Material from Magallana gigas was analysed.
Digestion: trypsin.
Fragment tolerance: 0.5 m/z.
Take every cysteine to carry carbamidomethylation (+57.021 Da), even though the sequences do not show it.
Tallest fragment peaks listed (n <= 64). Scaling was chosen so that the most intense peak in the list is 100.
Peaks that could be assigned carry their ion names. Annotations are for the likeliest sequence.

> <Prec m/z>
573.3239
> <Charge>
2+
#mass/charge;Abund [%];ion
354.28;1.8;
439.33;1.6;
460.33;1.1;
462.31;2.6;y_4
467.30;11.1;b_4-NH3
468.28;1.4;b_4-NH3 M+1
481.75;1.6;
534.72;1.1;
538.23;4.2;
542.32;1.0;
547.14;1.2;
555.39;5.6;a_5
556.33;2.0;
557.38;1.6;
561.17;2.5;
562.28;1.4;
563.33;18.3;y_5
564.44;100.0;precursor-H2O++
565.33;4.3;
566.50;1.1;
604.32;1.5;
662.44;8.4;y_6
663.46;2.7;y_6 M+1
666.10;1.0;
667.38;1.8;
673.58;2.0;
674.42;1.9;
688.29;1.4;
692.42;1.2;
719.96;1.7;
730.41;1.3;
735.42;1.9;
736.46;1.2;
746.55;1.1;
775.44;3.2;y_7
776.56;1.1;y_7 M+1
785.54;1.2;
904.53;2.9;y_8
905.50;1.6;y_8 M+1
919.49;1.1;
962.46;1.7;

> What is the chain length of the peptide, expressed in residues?
Length: 10 residues.

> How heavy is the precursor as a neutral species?
Using (m/z − 1.00728) × 2, the mass is 1144.633 Da.

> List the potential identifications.
  QLELVTSEVK | 0.99

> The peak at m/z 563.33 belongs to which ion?
The peak at m/z 563.33 is y_5: the last 5 residues (TSEVK), charge 1+.

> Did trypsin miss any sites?
No missed sites.

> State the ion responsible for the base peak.
m/z 564.44 is labelled precursor-H2O++, which refers to the whole peptide after loss of water.

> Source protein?
Glutamate receptor-interacting protein 1 (CGI_10026499, K1S0N3), residues 1326 to 1335; number of other genes with the same peptide: 1.